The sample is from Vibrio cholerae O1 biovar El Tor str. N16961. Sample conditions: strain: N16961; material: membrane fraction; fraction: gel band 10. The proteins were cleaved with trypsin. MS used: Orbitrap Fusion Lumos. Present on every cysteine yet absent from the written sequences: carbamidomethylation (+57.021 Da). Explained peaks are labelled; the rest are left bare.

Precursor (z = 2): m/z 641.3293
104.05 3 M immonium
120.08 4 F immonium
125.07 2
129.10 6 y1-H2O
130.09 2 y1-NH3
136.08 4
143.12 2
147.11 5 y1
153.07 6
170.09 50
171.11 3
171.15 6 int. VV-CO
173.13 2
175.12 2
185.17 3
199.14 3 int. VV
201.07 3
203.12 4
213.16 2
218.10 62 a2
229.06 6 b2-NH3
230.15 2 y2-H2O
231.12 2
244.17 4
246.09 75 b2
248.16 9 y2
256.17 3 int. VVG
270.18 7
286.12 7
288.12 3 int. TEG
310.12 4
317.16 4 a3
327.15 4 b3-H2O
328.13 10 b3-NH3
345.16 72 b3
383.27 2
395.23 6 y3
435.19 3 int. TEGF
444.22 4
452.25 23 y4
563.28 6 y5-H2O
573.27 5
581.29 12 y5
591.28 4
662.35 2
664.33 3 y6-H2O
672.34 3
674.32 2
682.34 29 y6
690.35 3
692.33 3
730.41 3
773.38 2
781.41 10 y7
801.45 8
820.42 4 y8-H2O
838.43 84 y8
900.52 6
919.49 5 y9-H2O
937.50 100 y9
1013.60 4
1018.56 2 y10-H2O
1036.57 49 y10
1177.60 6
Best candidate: NMVVGVTEGFTK [0.99]
Formula: C56H92N14O18S
Precursor mass error: +0.4 ppm
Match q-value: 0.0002
Species: Vibrio cholerae
Precursor neutral mass: 1280.644 Da
Stretches of unproven order: N1-M2
Likely co-fragmented peptide: GIVLVATSNIAPK (2+, m/z 641.89): b2 (171.11); y2 (244.17); b3 (270.18); b4 (383.27); y7 (730.41); y8 (801.45); y9 (900.52); y10 (1013.60)